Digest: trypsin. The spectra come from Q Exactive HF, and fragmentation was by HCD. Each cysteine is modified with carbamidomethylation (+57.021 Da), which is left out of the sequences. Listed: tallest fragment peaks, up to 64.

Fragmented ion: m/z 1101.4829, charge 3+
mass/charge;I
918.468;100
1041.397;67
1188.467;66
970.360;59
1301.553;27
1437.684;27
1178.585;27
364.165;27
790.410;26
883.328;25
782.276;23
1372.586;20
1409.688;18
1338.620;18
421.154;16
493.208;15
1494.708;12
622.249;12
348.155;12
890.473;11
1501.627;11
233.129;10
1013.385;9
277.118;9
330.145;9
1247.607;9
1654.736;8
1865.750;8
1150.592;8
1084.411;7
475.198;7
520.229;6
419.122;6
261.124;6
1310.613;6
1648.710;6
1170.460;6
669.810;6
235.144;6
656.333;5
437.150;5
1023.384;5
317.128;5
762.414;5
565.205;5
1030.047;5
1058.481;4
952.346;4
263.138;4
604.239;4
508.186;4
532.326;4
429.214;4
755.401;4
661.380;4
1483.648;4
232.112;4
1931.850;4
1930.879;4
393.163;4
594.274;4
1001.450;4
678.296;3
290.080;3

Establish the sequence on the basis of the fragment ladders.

At charge 3+, a precursor m/z of 1101.4829 gives a neutral mass of 3301.427 Da.

y ladder, starting at 19.018 for water plus a proton, read from the C-terminus:
y? 364.165: +345.147 = a gap (residues unknown)
y? 493.208: +129.043 = E
y? 622.249: +129.041 = E
y? 782.276: +160.027 = C(+57.02)
y? 883.328: +101.052 = T
y? 970.360: +87.032 = S
y? 1041.397: +71.037 = A
y? 1188.467: +147.070 = F
y? 1301.553: +113.086 = L/I
y? 1372.586: +71.033 = A
y? 1501.627: +129.041 = E
y? 1648.710: +147.083 = F
y? 1865.750: +217.040 = a gap that fits C(+57.02) + G (order open)
Subtract the last y ion from the whole peptide (MH+): 1436.68 = a gap (residues unknown)

The b-ion series, read from the N-terminus, with a start of 1.007 (one proton):
b2 263.138: +262.131 = a gap that fits V + Y (order open)
b4 532.326: +269.188 = a gap that fits L/I + R (order open)
b6 790.410: +258.084 = a mass that would fit E + E
b7 918.468: +128.058 = Q
b9 1178.585: +260.117 = a gap that fits L/I + M(+15.99), or P + Y (order open)
b10 1338.620: +160.035 = C(+57.02)
b11 1437.684: +99.064 = V
b12 1494.708: +57.024 = G
b13 1654.736: +160.028 = C(+57.02)

Sequence with mass gaps: [gap 262.131][gap 269.188][gap 258.084]Q[gap 260.117]CVGCFEALFASTCEE[gap 345.147]. Mass does not tell L from I, so L stands for either.

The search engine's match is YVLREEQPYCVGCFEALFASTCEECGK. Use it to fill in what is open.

The gap of 262.131 is YV, calculated 262.132.
The gap of 269.188 is LR, calculated 269.185.
The gap of 258.084 is EE, calculated 258.085.
The gap of 260.117 is PY, calculated 260.116.
The gap of 345.147 is C(+57.02)GK, calculated 345.147.
The peptide's calculated mass is 3301.419 Da.

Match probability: 0.99
Fragment annotation: 233.129 is internal PY-CO, 235.144 is a2, 261.124 is internal PY, 263.138 is b2, 277.118 is internal FE, 290.080 is internal CE, 317.128 is internal CVG, 330.145 is internal FEA-H2O, 348.155 is internal FEA, 364.165 is y3, 419.122 is internal CEE, 421.154 is internal PYC, 437.150 is internal CFE, 475.198 is y4-H2O, 493.208 is y4, 508.186 is internal CFEA, 532.326 is b4, 604.239 is y5-H2O, 622.249 is y5, 669.810 is b10++, 762.414 is a6, 782.276 is y6, 790.410 is b6, 883.328 is y7, 890.473 is a7, 918.468 is b7, 952.346 is y8-H2O, 970.360 is y8, 1001.450 is b16++, 1023.384 is y9-H2O, 1041.397 is y9, 1150.592 is a9, 1170.460 is y10-H2O, 1178.585 is b9, 1188.467 is y10, 1301.553 is y11, 1310.613 is a10, 1338.620 is b10, 1372.586 is y12, 1409.688 is a11, 1437.684 is b11, 1494.708 is b12, 1501.627 is y13, 1648.710 is y14, 1654.736 is b13, 1865.750 is y16